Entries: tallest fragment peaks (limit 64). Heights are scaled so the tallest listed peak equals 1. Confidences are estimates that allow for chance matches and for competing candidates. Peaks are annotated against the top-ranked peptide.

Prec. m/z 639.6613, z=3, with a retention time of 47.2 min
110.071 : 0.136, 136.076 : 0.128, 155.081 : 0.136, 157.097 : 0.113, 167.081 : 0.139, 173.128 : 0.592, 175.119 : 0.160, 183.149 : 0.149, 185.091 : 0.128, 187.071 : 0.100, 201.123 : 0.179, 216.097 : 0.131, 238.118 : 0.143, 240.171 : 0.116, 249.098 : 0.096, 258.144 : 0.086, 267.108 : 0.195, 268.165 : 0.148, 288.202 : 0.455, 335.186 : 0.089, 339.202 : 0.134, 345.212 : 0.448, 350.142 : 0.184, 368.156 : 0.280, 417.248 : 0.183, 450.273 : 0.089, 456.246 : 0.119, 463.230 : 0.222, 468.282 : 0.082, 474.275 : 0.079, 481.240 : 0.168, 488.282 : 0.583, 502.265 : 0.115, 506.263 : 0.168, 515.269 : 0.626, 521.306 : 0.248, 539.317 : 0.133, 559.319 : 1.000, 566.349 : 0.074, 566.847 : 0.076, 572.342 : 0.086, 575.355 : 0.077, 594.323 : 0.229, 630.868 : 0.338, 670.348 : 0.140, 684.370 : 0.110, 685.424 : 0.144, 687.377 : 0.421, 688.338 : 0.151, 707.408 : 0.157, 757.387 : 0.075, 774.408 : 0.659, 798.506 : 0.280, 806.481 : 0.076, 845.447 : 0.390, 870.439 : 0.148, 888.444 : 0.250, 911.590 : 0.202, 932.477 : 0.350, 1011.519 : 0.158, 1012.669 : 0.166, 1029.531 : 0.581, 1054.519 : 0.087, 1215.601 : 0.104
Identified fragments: 175.119: y1 | 288.202: y2 | 417.248: y3 | 488.282: y4 | 559.319: y5 | 687.377: y6 | 774.408: y7 | 845.447: y8 | 932.477: y9 | 1029.531: y10 | 515.269: y10++ | 1215.601: y12 | 201.123: b2 | 258.144: b3 | 468.282: b5 | 539.317: b6 | 888.444: b9 | 670.348: y6-NH3 | 335.186: y6-H2O++ | 757.387: y7-NH3 | 1011.519: y10-H2O | 506.263: y10-H2O++ | 450.273: b5-H2O | 521.306: b6-H2O | 684.370: b7-H2O | 870.439: b9-H2O | 1054.519: b11-H2O | 173.128: a2 | 155.081: GP internal | 157.097: VG internal | 167.081: PS-H2O internal | 185.091: PS internal | 187.071: GE internal | 216.097: SQ internal | 268.165: GPI internal | 339.202: GPIA internal | 502.265: PIAYG internal | 136.076: imm(Y)
Sequence: TVGPIAYGEPSASQAAELR
Probability correct: 99%
PTMs: none
Calculated monoisotopic mass: 1915.9640 Da
Bonds covered: 15 of 18
Protein: ADP-ribose glycohydrolase MACROD1 (MACROD1, Q9BQ69)
Location: 226-244

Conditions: organism=Homo sapiens. Fragmented using HCD.